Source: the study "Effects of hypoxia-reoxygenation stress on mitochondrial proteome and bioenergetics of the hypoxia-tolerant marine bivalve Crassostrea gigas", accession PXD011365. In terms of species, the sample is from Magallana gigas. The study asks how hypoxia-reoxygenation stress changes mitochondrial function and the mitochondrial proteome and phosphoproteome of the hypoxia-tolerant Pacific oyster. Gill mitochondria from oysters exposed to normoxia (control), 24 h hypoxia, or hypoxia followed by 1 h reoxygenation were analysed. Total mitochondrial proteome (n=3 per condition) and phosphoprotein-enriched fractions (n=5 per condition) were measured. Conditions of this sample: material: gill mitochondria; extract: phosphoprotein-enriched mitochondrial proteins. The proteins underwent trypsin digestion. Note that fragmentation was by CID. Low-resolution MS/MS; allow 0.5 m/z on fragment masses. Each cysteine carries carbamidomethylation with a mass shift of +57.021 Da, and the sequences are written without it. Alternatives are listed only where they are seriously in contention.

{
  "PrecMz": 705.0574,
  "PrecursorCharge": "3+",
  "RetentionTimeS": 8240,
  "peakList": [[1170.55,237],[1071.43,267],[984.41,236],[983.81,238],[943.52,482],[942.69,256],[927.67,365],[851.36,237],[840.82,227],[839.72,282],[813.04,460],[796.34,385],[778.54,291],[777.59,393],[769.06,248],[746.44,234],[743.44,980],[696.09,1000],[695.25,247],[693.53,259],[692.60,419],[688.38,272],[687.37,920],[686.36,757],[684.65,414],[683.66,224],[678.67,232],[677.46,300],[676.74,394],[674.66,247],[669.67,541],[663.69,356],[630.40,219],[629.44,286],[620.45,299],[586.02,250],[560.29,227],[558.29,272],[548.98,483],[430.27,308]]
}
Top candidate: IDFIAGEEPVVSINAQGLLK (99%)
Mods: none
Elemental formula: C96H157N23O30
Precursor error: +1.7 ppm
Bond coverage: 10 of 19
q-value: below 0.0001
Neutral mass: 2112.150 Da
Order not shown by the fragments: I1-I4, G6-E7, E8-V10, S12-I13, N14-A15, G17-L18
Fragment matches: y4+ at 430.27; y5+ at 558.29; b5+ at 560.29; b11++ at 586.02; y6+ or b12++ at 629.44; y13++ at 684.65; b13++ at 686.36; y7+ at 743.44; b7+ at 746.44; y15++ at 777.59; y16++ at 813.04; b18++ at 927.67; y9+ at 943.52; b19++ at 984.41; b10+ at 1071.43; b11+ at 1170.55